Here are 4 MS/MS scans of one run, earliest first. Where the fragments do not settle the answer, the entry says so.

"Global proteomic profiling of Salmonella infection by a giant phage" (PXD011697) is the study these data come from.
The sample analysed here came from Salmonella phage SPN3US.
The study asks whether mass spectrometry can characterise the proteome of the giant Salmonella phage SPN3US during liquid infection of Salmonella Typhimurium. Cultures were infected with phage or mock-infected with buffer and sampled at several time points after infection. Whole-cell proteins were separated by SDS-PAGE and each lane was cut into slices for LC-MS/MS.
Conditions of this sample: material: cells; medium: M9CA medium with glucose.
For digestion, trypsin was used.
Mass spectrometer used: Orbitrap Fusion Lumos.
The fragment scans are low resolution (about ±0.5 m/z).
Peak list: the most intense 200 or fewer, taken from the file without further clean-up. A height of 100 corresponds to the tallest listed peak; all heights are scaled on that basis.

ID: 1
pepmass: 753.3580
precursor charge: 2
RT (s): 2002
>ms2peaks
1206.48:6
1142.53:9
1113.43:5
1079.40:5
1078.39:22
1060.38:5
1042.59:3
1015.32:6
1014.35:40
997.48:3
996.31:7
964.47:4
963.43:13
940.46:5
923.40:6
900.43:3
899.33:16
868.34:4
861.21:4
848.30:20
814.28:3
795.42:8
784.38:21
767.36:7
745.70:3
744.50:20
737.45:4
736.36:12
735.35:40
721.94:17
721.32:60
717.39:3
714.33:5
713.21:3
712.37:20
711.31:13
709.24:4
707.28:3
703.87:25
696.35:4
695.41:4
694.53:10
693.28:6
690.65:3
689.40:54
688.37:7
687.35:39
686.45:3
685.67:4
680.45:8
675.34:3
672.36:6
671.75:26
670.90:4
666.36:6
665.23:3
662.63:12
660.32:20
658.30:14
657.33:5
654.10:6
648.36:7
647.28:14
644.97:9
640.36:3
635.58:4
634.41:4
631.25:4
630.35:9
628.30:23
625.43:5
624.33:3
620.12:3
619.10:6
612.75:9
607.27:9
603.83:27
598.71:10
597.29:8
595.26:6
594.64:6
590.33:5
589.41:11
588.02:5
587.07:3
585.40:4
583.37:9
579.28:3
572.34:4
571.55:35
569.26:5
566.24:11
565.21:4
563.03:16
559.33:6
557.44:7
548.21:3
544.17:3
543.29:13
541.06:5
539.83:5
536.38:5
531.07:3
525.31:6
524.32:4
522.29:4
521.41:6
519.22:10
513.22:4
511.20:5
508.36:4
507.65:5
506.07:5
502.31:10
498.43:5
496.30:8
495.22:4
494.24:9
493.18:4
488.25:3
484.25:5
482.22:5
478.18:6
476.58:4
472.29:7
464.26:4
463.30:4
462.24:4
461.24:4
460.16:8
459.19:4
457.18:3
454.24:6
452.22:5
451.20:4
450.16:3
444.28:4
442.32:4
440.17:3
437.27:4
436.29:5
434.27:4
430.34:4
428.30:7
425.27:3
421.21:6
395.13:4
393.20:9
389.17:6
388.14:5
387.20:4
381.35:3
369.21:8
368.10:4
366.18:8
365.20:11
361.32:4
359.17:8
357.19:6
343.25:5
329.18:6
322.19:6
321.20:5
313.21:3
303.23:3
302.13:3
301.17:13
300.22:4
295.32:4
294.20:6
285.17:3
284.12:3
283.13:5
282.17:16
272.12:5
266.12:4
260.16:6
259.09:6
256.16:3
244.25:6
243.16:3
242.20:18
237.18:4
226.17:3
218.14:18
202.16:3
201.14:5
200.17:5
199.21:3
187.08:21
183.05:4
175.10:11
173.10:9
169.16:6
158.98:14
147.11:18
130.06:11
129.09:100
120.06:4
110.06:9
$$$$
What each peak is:
m/z 147.11: y1 +K
m/z 218.14: y2 +A
m/z 365.20: y3 +M[Oxidation]
m/z 583.37: y4 +W[Dioxidation]
m/z 711.31: y5 +Q
m/z 848.30: y6 +H
m/z 963.43: y7 +D
m/z 1078.39: y8 +D
m/z 1206.48: y9 +K
m/z 603.83: y9++
m/z 660.32: y10++ +L
m/z 703.87: y11++ +S
m/z 187.08: b2 +VS
m/z 300.22: b3 +L
m/z 428.30: b4 +K
m/z 543.29: b5 +D
m/z 658.30: b6 +D
m/z 795.42: b7 +H
m/z 923.40: b8 +Q
m/z 571.55: b9++ +W[Dioxidation]
m/z 129.09: y1-H2O
m/z 566.24: y4-NH3
m/z 1060.38: y8-H2O
m/z 169.16: b2-H2O
m/z 282.17: b3-H2O
m/z 525.31: b5-H2O
m/z 640.36: b6-H2O
m/z 630.35: a6
m/z 744.50: prec-H2O++
m/z 110.06: immonium H
m/z 544.17: b5 iso1
m/z 964.47: y7 iso1
m/z 1079.40: y8 iso1
Sequences that fit:
  VSLKDDHQW[Dioxidation]M[Oxidation]AK (90%)

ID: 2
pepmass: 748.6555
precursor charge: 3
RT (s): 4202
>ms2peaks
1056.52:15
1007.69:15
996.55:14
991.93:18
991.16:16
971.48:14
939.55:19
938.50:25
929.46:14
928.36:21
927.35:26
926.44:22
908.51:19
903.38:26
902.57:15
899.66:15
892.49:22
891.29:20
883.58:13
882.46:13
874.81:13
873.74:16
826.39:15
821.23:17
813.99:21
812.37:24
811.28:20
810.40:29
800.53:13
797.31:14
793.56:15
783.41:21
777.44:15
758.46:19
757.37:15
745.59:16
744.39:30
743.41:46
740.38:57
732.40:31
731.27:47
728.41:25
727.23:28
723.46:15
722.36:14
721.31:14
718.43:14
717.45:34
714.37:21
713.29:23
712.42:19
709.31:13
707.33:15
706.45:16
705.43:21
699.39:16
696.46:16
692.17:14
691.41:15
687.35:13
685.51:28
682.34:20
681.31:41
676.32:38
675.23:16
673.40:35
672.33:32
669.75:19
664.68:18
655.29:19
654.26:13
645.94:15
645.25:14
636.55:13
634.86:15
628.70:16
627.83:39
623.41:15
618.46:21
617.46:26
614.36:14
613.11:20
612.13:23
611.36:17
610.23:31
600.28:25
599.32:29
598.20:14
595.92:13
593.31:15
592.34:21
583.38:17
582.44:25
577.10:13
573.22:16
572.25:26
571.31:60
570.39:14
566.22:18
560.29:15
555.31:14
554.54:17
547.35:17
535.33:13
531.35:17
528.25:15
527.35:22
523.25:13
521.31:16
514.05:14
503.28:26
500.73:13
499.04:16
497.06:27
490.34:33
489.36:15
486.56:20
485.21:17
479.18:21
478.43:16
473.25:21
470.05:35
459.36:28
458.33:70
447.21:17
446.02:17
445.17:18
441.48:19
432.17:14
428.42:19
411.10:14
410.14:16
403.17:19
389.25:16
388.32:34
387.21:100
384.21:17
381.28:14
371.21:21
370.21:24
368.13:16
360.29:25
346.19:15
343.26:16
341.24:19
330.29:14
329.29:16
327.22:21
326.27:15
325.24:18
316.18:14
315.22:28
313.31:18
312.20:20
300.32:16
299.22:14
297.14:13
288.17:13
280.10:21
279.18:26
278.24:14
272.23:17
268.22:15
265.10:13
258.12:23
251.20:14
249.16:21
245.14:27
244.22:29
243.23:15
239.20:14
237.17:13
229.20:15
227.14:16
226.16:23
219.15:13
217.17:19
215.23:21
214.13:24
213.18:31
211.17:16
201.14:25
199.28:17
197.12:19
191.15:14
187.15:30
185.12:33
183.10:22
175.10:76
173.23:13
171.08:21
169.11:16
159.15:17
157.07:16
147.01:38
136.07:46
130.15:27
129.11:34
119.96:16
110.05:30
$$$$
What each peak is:
m/z 175.10: y1 +R
m/z 387.21: y3 +PD
m/z 458.33: y4 +A
m/z 571.31: y5 +L
m/z 672.33: y6 +T
m/z 743.41: y7 +A
m/z 410.14: b3 +M[Dioxidation]DM
m/z 497.06: b4 +S
m/z 610.23: b5 +L
m/z 681.31: b6 +A
m/z 810.40: b7 +E
m/z 479.18: b4-H2O
m/z 136.07: a1
m/z 388.32: y3 iso1
m/z 459.36: y4 iso1
m/z 572.25: y5 iso1
m/z 682.34: b6 iso1
Sequences that fit:
  M[Dioxidation]DMSLAEDAQETM[Oxidation]ATLAPDR (75%)
  MDM[Dioxidation]SLAEDAQETM[Oxidation]ATLAPDR (10%)

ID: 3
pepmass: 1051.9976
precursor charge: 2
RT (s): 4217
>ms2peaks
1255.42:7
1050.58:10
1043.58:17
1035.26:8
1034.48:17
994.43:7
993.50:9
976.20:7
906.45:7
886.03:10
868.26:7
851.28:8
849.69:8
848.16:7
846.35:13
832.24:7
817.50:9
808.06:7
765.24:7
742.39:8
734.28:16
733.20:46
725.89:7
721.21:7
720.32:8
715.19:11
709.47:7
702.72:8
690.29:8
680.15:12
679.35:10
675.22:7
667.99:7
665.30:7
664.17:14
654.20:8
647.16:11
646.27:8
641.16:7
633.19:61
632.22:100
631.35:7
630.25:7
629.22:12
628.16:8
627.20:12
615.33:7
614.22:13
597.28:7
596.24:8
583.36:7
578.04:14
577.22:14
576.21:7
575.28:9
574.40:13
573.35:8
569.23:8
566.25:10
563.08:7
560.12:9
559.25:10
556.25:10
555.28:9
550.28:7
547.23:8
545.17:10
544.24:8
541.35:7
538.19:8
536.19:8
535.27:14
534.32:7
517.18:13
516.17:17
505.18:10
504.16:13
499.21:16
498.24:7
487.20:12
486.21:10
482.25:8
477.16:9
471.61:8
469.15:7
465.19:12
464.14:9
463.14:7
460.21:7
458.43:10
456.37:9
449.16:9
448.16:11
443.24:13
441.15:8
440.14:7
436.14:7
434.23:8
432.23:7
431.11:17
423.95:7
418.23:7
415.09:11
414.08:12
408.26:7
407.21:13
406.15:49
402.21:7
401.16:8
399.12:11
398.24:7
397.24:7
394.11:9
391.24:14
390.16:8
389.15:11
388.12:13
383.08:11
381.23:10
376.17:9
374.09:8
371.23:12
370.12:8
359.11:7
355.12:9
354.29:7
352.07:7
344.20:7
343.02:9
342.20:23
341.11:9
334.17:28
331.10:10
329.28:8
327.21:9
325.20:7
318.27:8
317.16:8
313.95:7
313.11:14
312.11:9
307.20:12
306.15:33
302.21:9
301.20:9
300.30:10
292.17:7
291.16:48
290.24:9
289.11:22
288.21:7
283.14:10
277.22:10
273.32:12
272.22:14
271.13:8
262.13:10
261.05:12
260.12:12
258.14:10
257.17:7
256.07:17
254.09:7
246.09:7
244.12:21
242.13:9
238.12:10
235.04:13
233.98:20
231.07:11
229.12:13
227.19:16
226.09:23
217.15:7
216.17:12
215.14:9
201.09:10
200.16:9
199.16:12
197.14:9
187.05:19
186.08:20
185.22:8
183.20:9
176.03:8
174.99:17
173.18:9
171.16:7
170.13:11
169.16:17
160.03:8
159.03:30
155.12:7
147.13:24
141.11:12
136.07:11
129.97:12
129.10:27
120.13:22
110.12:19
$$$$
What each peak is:
m/z 147.13: y1 +K
m/z 291.16: y3 +GS
m/z 406.15: y4 +D
m/z 535.27: y5 +E
m/z 632.22: y6 +P
m/z 733.20: y7 +T
m/z 846.35: y8 +I
m/z 993.50: y9 +F
m/z 334.17: b2 +WF
m/z 448.16: b3 +N
m/z 577.22: b4 +E
m/z 664.17: b5 +S
m/z 906.45: b7 +K[Carbamidomethyl]G
m/z 129.10: y1-H2O
m/z 388.12: y4-H2O
m/z 614.22: y6-H2O
m/z 431.11: b3-NH3
m/z 559.25: b4-H2O
m/z 646.27: b5-H2O
m/z 647.16: b5-NH3
m/z 832.24: b6-NH3
m/z 306.15: a2
m/z 120.13: immonium F
m/z 407.21: y4 iso1
m/z 665.30: b5 iso1
m/z 734.28: y7 iso1
m/z 994.43: y9 iso1
Sequences that fit:
  WFNESK[Carbamidomethyl]GFGFITPEDGSK (70%)
  anything else (30%)

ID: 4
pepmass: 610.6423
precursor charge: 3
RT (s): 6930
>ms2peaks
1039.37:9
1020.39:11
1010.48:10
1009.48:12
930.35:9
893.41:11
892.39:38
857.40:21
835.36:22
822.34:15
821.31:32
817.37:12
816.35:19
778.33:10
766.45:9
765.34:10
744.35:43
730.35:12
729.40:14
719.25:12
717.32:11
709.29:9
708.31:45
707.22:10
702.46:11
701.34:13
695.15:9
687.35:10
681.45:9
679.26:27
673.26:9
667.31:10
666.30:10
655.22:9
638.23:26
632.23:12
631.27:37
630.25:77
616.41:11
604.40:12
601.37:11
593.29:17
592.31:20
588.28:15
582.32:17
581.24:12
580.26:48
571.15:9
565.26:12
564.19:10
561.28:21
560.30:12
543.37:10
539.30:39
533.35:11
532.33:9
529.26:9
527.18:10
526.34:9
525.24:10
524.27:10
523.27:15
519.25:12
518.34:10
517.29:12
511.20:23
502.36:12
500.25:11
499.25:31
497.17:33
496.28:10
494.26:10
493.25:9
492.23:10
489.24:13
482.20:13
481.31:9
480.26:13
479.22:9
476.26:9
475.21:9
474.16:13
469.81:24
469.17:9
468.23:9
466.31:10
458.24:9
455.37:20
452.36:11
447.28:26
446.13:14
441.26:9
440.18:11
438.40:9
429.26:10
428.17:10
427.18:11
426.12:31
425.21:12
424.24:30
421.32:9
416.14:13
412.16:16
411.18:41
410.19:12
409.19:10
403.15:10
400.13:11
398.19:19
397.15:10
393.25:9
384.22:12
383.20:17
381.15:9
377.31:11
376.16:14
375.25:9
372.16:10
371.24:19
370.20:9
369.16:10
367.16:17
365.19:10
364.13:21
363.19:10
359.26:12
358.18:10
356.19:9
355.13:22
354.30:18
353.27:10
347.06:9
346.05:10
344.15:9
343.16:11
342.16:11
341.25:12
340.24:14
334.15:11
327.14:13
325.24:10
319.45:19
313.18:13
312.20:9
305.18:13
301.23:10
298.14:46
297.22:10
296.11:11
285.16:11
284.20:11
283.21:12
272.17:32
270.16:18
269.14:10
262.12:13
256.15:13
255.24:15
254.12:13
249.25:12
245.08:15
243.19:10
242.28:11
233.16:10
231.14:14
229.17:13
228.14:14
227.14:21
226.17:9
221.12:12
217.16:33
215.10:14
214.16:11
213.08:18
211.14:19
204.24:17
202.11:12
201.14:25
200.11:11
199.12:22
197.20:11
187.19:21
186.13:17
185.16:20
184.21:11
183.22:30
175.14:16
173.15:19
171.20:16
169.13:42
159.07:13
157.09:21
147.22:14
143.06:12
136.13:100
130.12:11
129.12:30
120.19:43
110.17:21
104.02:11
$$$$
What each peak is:
m/z 147.22: y1 +K
m/z 204.24: y2 +G
m/z 367.16: y3 +Y
m/z 424.24: y4 +G
m/z 523.27: y5 +V
m/z 580.26: y6 +G
m/z 679.26: y7 +V
m/z 778.33: y8 +V
m/z 835.36: y9 +G
m/z 744.35: y14++
m/z 343.16: b3 +LND
m/z 561.28: b4 +W[Dioxidation]
m/z 719.25: b6 +AS
m/z 136.13: immonium Y
m/z 425.21: y4 iso1
m/z 581.24: y6 iso1
Sequences that fit:
  LNDW[Dioxidation]ASIYGVVGVGYGK (85%)
  anything else (15%)